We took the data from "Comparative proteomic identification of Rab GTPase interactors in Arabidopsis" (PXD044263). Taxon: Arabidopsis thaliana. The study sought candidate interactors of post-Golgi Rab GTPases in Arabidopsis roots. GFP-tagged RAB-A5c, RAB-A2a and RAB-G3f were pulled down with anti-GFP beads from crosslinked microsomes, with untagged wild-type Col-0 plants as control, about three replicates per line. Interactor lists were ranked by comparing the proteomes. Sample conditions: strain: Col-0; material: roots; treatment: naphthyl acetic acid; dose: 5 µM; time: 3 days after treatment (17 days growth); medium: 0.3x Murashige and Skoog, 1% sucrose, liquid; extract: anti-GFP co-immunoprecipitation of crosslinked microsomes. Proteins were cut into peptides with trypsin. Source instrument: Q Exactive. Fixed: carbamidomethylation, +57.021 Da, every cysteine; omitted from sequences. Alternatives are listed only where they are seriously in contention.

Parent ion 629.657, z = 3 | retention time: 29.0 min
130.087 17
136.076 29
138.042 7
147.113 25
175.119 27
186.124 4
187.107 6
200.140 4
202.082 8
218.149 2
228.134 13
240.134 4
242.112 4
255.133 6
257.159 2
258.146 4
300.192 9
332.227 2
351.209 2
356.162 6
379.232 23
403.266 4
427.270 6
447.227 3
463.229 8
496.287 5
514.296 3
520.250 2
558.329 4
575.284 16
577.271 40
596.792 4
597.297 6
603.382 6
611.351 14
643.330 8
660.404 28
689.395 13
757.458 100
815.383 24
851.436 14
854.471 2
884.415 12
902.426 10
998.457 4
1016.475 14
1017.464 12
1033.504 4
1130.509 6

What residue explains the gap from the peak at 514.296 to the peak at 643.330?
The gap comes to 129.034. The residue that fits is glutamate (E), residue mass 129.043.

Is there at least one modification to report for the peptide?
No, there is none to report.

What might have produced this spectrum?
KNLASEGDSNNPGSLAGKK [high]

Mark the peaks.
- 130.087: y1-NH3
- 147.113: y1
- 186.124: GK internal
- 200.140: NL-CO internal
- 202.082: SN internal
- 228.134: NL internal
- 240.134: GSL-H2O internal
- 242.112: PGS internal
- 257.159: AGK internal
- 258.146: GSL internal
- 332.227: y3
- 379.232: y8²⁺
- 403.266: y4
- 427.270: b4
- 496.287: b5-H2O
- 514.296: b5
- 603.382: y6
- 643.330: b6
- 660.404: y7
- 757.458: y8
- 815.383: b8
- 854.471: y9-NH3
- 884.415: b9-H2O
- 902.426: b9
- 998.457: b10-H2O
- 1016.475: b10
- 1130.509: b11

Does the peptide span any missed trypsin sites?
2: after K1 and K18.

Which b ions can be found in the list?
b4, b5, b6, b8, b9, b10 and b11.

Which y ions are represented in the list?
y1, y3, y4, y6, y7 and y8.